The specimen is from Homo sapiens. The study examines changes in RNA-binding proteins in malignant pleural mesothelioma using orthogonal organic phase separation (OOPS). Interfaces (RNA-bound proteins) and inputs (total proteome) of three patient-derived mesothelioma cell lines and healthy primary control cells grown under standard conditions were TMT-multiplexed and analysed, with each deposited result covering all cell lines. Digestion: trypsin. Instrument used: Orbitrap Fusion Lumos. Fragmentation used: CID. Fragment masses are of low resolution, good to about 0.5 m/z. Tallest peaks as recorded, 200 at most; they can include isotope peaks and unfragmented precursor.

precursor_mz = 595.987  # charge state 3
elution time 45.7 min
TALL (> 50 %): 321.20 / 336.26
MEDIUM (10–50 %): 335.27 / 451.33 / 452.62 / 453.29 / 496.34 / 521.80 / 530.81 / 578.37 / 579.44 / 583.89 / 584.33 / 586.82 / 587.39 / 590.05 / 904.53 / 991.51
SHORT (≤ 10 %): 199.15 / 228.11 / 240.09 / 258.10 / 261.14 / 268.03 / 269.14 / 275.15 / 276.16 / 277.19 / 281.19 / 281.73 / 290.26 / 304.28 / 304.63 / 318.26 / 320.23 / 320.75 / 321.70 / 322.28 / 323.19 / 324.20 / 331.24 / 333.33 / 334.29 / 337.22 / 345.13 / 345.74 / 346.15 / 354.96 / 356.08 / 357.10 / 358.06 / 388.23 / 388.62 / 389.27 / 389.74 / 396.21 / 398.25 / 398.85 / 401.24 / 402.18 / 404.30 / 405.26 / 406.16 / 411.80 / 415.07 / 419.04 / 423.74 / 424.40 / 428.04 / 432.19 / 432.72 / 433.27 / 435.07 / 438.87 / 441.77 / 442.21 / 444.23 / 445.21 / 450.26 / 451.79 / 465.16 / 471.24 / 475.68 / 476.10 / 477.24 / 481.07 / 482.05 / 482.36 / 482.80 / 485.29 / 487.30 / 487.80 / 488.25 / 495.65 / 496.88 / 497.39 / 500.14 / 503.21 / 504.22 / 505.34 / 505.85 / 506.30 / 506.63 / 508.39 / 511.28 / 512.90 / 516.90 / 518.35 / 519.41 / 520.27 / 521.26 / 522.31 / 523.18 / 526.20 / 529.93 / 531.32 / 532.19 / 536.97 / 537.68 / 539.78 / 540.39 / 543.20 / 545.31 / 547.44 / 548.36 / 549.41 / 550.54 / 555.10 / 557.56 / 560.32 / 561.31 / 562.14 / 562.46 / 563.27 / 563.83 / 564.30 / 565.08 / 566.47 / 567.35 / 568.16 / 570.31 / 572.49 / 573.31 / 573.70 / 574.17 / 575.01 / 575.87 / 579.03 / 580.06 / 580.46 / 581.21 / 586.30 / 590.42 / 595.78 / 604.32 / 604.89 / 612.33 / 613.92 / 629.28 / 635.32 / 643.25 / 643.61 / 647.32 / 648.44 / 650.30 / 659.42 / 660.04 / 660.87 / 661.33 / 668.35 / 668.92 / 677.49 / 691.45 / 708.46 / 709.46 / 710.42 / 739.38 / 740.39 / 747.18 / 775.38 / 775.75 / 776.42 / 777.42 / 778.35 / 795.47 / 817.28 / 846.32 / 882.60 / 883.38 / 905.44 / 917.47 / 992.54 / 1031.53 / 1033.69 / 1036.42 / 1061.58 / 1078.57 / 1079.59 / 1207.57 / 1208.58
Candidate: [TMTpro]-DVQQESSEQK[TMTpro] (confidence 99%)
Molecular formula: C62[13C]14H126N16[15N]4O28 | Monoisotopic mass: 1784.9402 Da | Intensity explained: 33% | Bond coverage: 8 of 9 | From protein: Biorientation of chromosomes in cell division protein 1-like 1 (BOD1L1, Q8NFC6) | Residues: 306-315 | Residues whose order the peaks leave open: D1-V2
Interpreted peaks:
b4²⁺: 388.23
y5²⁺: 441.77
y1: 451.33
b5²⁺: 452.62
b6²⁺: 496.34
y6²⁺: 506.30
b2: 519.41
b2 isotope: 520.27
b7-H2O²⁺: 530.81
b7²⁺: 539.78
y7²⁺: 570.31
y2: 579.44
precursor-H2O³⁺: 590.05
b8²⁺: 604.32
b3: 647.32
b3 isotope: 648.44
b9²⁺: 668.35
y3-NH3: 691.45
y3: 708.46
y3 isotope: 709.46
b4: 775.38
y4: 795.47
b5: 904.53
b5 isotope: 905.44
b6: 991.51
b6 isotope: 992.54
b7: 1078.57
b7 isotope: 1079.59
b8: 1207.57
b8 isotope: 1208.58